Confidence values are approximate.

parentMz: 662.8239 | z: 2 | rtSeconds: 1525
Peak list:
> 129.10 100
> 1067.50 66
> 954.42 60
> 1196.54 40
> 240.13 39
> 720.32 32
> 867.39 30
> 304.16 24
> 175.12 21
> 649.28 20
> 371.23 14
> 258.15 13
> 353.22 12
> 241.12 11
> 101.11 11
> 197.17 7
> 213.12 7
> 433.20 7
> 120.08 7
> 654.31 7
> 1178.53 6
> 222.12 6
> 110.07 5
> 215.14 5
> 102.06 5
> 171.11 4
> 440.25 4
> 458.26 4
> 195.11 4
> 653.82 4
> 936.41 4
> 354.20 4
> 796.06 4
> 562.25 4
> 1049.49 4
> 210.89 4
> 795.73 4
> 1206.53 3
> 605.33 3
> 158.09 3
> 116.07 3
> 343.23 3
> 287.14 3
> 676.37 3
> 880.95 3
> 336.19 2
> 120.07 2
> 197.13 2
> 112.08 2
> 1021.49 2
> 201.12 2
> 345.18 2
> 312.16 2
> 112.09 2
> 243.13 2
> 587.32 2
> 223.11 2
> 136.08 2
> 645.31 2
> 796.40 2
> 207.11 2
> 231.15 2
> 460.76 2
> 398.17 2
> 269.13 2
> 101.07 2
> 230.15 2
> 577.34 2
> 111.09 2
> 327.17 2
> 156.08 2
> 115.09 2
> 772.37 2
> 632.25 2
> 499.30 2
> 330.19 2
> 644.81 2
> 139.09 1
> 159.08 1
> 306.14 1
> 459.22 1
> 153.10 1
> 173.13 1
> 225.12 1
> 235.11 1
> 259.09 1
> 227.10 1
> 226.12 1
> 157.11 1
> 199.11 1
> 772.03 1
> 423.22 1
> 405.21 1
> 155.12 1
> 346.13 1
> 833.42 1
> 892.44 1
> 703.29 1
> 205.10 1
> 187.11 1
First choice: KELSFASEEER (confidence 0.99)
PTMs: none
Formula: C56H89N15O22
Theoretical neutral mass: 1323.6307 Da
Matched intensity: 70%
Measured neutral mass: 1323.633 Da
Assignments: 175.12 (y_1), 304.16 (y_2), 433.20 (y_3), 562.25 (y_4), 649.28 (y_5), 720.32 (y_6), 867.39 (y_7), 954.42 (y_8), 1067.50 (y_9), 1196.54 (y_10), 258.15 (b_2), 371.23 (b_3), 458.26 (b_4), 605.33 (b_5), 676.37 (b_6), 892.44 (b_8), 1021.49 (b_9), 157.11 (y_1-18), 158.09 (y_1-17), 287.14 (y_2-17), 632.25 (y_5-17), 703.29 (y_6-17), 936.41 (y_8-18), 1049.49 (y_9-18), 1178.53 (y_10-18), 240.13 (b_2-18), 241.12 (b_2-17), 353.22 (b_3-18), 354.20 (b_3-17), 440.25 (b_4-18), 587.32 (b_5-18), 101.11 (a_1), 230.15 (a_2), 343.23 (a_3), 577.34 (a_5), 653.82 (prec-18^2+), 654.31 (prec-17^2+), 159.08 (internal AS), 173.13 (internal LS-28), 201.12 (internal LS), 207.11 (internal SF-28), 215.14 (internal EL-28), 225.12 (internal EL-18), 235.11 (internal SF), 243.13 (internal EL), 259.09 (internal EE), 306.14 (internal SFA), 346.13 (internal SEE), 102.06 (immonium E), 112.09 (immonium R-17), 120.08 (immonium F)

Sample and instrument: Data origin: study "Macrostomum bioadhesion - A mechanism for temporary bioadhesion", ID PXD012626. Sample: Macrostomum lignano. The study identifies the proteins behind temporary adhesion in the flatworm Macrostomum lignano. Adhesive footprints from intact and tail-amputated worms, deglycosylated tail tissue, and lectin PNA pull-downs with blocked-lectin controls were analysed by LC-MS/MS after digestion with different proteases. Recorded for this sample: strain: DV1; material: tail tissue; extract: deglycosylated. Proteolysis was carried out with Lys-N. The fragmentation method was HCD, and the measurements were made on Q Exactive.